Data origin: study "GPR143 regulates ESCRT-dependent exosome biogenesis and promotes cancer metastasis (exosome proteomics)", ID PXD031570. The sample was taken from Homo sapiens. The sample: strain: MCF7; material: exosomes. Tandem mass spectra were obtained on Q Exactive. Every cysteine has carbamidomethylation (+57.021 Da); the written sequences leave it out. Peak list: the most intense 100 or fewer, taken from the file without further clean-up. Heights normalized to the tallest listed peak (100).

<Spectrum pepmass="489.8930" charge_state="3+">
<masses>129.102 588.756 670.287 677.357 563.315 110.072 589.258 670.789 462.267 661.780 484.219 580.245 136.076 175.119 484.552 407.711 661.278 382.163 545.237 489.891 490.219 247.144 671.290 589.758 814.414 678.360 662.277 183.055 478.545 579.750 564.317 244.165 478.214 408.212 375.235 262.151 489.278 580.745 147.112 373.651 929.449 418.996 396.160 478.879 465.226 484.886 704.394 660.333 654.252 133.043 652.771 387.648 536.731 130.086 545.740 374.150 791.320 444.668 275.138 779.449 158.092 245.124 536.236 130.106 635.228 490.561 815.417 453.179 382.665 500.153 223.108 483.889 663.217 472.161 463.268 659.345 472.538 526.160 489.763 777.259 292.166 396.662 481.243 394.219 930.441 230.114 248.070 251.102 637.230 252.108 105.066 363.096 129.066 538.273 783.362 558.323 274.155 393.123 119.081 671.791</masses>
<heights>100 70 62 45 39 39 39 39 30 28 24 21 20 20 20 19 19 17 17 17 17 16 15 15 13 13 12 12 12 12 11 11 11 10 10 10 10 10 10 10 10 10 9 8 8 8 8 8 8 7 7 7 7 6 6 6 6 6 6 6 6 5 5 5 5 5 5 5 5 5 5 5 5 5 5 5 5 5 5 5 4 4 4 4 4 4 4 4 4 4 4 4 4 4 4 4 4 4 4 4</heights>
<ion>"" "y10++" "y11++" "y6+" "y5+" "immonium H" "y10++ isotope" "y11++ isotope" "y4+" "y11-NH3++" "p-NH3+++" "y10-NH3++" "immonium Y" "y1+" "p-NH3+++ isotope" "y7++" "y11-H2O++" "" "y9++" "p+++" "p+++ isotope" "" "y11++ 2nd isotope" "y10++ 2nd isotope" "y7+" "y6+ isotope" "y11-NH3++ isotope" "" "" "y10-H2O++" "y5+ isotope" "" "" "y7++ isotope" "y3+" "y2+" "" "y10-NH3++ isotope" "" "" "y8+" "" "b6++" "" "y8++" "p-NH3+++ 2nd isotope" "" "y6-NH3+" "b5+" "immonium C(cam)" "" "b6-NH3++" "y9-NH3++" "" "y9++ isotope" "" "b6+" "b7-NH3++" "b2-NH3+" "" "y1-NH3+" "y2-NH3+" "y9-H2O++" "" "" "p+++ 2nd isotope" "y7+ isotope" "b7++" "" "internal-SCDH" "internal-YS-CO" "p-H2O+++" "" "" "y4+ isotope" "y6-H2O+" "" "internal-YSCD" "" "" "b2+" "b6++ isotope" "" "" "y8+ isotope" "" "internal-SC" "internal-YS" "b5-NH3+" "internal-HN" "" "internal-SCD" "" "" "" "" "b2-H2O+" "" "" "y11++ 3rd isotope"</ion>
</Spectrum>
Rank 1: KYSCDHNTSLSR
Confidence: firm
PTMs: only the fixed ones | Chemical formula: C59H94N20O22S | Intensity explained: 73% | Bonds covered: 11 of 11 | Species: Homo sapiens | Observed mass: 1466.657 Da